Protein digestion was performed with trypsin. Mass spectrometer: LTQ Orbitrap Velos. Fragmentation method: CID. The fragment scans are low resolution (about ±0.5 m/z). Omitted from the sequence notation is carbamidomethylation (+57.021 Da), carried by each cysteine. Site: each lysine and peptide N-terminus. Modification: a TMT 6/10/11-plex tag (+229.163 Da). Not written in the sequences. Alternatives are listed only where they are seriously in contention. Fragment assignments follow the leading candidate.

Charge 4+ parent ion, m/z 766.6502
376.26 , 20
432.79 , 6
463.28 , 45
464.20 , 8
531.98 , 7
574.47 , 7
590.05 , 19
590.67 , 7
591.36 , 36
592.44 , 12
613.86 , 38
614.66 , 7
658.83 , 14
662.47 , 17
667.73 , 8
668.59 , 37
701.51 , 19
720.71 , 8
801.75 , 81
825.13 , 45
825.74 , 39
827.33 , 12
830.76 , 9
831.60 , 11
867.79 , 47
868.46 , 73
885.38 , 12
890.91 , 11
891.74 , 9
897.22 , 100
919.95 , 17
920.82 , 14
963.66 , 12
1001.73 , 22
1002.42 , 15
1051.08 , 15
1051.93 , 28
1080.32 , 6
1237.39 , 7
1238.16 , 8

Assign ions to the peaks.
376.26  y1
432.79  b6(2+)
463.28  y2
531.98  y8(2+)
574.47  y3-17
591.36  y3
592.44  y3 13C
662.47  y4
801.75  b18(3+)
825.13  b19(3+)
827.33  b11(2+)
867.79  b20(3+) or y20(3+)
885.38  y12(2+)
919.95  b13(2+)
963.66  y7
1001.73  b14(2+)
1051.08  b15(2+)
1237.39  b19(2+)

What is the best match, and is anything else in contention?
HPGIMVGMDQKDAYVGDEAQSK
ID confidence: confident

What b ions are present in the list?
b6, b11, b13, b14, b15, b18 and b19.

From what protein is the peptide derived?
Actin (PECAL_3P16930, A0A8J2X2J8), residues 42 to 63.

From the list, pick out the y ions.
y1, y2, y3, y4, y7, y8 and y12.

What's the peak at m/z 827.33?
The peak at m/z 827.33 belongs to b11(2+), i.e. the first 11 residues (HPGIMVGMDQK), charge 2+.